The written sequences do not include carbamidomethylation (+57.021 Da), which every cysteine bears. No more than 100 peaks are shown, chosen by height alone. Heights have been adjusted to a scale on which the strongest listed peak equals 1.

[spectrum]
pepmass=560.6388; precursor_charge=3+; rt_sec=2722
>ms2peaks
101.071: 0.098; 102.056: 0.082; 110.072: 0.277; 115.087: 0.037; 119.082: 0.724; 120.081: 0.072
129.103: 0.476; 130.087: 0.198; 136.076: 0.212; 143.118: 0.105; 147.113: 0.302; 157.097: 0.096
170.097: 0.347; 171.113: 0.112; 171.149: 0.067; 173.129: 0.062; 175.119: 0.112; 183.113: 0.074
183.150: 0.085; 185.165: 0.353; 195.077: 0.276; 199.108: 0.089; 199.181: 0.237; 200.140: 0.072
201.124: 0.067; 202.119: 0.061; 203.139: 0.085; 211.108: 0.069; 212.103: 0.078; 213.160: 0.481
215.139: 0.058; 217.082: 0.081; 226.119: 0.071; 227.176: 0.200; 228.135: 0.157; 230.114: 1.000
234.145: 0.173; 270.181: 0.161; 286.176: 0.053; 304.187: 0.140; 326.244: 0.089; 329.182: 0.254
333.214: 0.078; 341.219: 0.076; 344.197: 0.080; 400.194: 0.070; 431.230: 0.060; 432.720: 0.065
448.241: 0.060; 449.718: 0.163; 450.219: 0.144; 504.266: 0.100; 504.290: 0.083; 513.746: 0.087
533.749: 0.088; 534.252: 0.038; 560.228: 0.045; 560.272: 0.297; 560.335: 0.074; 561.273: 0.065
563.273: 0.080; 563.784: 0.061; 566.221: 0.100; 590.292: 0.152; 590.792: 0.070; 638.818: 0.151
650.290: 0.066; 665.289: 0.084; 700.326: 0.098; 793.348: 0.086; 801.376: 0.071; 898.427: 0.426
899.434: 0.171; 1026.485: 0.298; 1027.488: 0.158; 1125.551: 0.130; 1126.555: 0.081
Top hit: TQVLLVGAPTHDDVSK [very strong]
Monoisotopic mass: 1678.8890 Da
Share of listed intensity explained: 48%
Cleavages seen: 12 of 15
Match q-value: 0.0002
Source protein: Phosphatidylinositol-glycan-specific phospholipase D (GPLD1, A0A3Q2LG05)
Position in protein: 668-683
Order not fixed by the main ion series: T1-Q2, G7-A8
Peak annotations:
immonium Q: 101.071
immonium H: 110.072
y1-H2O: 129.103
y1-NH3: 130.087
y1: 147.113
a2: 202.119
b2-H2O: 212.103
internal GAP: 226.119
internal VGA: 228.135
b2: 230.114
y2: 234.145
internal LVG: 270.181
internal VLL: 326.244
b3: 329.182
y3: 333.214
internal QVL: 341.219
y4: 448.241
y8++: 449.718
y8++ isotope: 450.219
y10++: 513.746
y5: 563.273
internal PTHDD: 566.221
internal PTHDDV: 665.289
y6: 700.326
y7: 801.376
y8: 898.427
y8 isotope: 899.434
y10: 1026.485
y10 isotope: 1027.488
y11: 1125.551
y11 isotope: 1126.555

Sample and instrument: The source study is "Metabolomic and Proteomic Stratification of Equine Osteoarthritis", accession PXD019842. Sample: Equus caballus. Sample conditions: material: synovial fluid; extract: ProteoMiner depleted. Cleavage enzyme: trypsin. Instrument | Q Exactive.